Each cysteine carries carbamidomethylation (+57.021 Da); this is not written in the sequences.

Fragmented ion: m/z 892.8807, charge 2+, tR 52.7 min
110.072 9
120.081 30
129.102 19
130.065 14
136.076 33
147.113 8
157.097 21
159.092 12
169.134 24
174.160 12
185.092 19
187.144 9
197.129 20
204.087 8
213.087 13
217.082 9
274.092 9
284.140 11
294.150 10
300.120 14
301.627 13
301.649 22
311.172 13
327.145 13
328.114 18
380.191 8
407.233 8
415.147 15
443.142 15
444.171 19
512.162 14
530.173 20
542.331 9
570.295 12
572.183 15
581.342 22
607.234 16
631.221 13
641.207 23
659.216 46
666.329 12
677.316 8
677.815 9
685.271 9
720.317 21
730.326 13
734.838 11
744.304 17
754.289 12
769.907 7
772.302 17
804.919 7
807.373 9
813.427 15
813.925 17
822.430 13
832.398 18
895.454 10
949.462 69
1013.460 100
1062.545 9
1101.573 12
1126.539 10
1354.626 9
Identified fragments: y7 = 1013.460, y7-CH4SO = 949.462, b6 = 659.216, Y immonium = 136.076, b6-H2O = 641.207, a2 = 157.097, internal-PWCYL = 720.317, b5 = 530.173, y1-H2O = 129.102, internal-PWC = 444.171, b2 = 185.092, internal-PDD = 328.114, b7 = 772.302, a7 = 744.304, internal-PWCY = 607.234, internal-PDDDE = 572.183, b4 = 415.147, internal-PDDD = 443.142, b3 = 300.120, b5-H2O = 512.162, y5 = 730.326, a6 = 631.221, y4 = 570.295, b7-H2O = 754.289, y5-CH4SO = 666.329, W immonium = 159.092, y8 = 1126.539, y2 = 294.150, y8-CH4SO = 1062.545, internal-PDDDEI = 685.271, y1 = 147.113, y3 = 407.233
Candidate: SPDDDEIPWCYLM[+15.9949]K (prob. 0.99)
Molecular formula: C78H113N17O27S2; Precursor error: +2.0 ppm; Intensity explained: 61%; Backbone bonds with an ion: 11 of 13; Protein: Hepatocyte growth factor activator (hgfac.L, A0A974DXW0); Species: Xenopus laevis

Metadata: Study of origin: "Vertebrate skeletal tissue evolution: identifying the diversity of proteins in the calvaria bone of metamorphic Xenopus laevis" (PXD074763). The analysed material came from Xenopus laevis. Sample conditions: material: calvaria bone (frontoparietal); time: stage NF60 (metamorphic tadpole). Protease: trypsin. Acquisition details: instrument Q Exactive HF-X, fragmentation HCD.